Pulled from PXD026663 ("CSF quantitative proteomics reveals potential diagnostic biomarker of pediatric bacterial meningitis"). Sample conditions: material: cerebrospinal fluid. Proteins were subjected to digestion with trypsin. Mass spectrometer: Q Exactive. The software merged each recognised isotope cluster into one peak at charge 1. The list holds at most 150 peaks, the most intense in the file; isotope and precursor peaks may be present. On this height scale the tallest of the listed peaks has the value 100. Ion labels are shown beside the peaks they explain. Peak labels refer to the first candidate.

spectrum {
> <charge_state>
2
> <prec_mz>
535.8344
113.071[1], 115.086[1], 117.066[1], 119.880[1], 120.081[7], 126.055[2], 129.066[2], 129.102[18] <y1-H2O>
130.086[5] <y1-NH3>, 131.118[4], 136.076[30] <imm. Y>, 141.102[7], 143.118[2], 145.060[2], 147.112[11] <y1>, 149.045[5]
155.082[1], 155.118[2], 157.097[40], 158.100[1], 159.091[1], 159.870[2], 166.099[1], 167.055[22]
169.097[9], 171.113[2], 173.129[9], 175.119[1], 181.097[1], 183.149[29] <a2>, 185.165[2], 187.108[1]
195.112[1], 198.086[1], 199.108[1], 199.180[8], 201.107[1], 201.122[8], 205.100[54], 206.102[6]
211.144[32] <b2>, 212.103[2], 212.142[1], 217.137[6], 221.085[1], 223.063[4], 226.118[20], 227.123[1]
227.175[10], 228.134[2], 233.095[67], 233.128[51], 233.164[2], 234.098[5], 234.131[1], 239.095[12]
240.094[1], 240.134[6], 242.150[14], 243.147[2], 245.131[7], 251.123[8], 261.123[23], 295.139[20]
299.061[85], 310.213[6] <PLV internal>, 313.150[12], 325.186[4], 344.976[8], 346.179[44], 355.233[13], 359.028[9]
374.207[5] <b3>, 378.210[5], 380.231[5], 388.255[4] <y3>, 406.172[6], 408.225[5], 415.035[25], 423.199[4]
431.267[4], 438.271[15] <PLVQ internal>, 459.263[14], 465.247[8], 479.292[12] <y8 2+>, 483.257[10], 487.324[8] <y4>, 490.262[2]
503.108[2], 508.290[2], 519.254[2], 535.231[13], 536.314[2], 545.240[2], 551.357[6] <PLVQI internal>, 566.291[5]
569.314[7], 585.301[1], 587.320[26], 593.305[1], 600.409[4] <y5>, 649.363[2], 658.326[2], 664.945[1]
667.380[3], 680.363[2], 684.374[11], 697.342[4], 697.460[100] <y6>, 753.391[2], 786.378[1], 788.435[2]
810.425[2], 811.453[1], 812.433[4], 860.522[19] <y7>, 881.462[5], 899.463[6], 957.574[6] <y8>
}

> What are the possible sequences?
{"LPYPLVQIK": 0.99}

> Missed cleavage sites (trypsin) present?
No, none.

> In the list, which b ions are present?
b2 and b3.